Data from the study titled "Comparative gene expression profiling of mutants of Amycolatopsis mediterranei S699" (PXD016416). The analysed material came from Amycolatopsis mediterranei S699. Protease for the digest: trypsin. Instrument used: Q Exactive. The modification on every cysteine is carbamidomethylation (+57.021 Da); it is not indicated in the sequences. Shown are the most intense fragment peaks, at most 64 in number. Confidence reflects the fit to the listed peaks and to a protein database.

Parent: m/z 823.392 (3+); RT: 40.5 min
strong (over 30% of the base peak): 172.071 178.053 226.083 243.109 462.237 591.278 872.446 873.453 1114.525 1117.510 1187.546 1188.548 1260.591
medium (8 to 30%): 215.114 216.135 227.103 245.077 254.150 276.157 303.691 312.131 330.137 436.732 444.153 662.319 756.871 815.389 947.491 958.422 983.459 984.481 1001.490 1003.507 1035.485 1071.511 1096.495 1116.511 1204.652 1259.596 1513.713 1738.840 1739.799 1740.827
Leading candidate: NGASADSKPEPGVAADEPLAEWEK (fairly high)
Mods: none; Chemical formula: C106H162N28O40; Calculated monoisotopic mass: 2467.1503 Da; Intensity explained: 55%; Cleavages seen: 11 of 23; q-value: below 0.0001; Source protein: Small ribosomal subunit protein uS2 (rpsB, A0A9R0NTT9); Location: 232-255; Organism: Amycolatopsis mediterranei
Marked peaks:
m/z 276.16: y2 +EK
m/z 462.24: y3 +W
m/z 591.28: y4 +E
m/z 662.32: y5 +A
m/z 872.45: y7 +PL
m/z 436.73: y7^2+
m/z 1001.49: y8 +E
m/z 1116.51: y9 +D
m/z 1187.55: y10 +A
m/z 172.07: b2 +NG
m/z 243.11: b3 +A
m/z 330.14: b4 +S
m/z 984.48: y8-NH3
m/z 226.08: b3-NH3
m/z 312.13: b4-H2O
m/z 215.11: a3
m/z 216.14: internal SK
m/z 227.10: internal PE
m/z 245.08: internal DE
m/z 254.15: internal PGV
m/z 1188.55: y10 isotope